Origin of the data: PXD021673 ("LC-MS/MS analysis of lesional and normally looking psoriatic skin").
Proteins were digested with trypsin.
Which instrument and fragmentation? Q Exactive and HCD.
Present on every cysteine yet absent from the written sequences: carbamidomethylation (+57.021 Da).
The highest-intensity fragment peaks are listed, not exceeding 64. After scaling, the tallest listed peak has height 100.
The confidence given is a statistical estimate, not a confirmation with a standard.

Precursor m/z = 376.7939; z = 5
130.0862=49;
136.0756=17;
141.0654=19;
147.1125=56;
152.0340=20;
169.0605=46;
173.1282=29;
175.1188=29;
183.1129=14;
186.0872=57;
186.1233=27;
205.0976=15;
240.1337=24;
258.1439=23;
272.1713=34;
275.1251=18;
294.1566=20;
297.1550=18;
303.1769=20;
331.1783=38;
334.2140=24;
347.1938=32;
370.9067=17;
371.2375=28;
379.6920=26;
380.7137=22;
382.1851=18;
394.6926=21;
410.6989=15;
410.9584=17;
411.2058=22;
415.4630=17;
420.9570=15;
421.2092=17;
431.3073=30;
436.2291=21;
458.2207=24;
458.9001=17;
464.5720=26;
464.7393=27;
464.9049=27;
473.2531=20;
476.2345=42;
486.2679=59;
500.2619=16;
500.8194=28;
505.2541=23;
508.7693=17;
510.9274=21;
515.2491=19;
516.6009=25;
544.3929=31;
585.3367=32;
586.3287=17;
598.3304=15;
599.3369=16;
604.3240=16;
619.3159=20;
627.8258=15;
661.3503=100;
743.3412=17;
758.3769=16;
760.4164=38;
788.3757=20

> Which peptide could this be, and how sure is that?
FGQGVHHTAGQVGKEAEK
Estimated probability: 99%

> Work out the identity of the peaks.
661.3503  y6
186.0872  internal GQ
147.1125  y1
130.0862  y1-NH3
476.2345  y4
760.4164  y7
331.1783  y6 2+
347.1938  y3
464.7393  y9-NH3 2+
186.1233  internal GK
464.9049  y13 3+ isotope
464.5720  y13 3+
516.6009  y15 3+
458.2207  y4-H2O
258.1439  y2-H2O
380.7137  y7 2+
436.2291  y8-NH3 2+
619.3159  y12-NH3 2+
473.2531  y9 2+
294.1566  y5-NH3 2+
382.1851  b7 2+
275.1251  internal HH
508.7693  y10 2+
604.3240  y5
500.2619  y10-NH3 2+
758.3769  b15-H2O 2+
627.8258  y12 2+
205.0976  b2

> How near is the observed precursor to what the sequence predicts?
By calculation the m/z is 376.7940, which means an error of -0.3 ppm.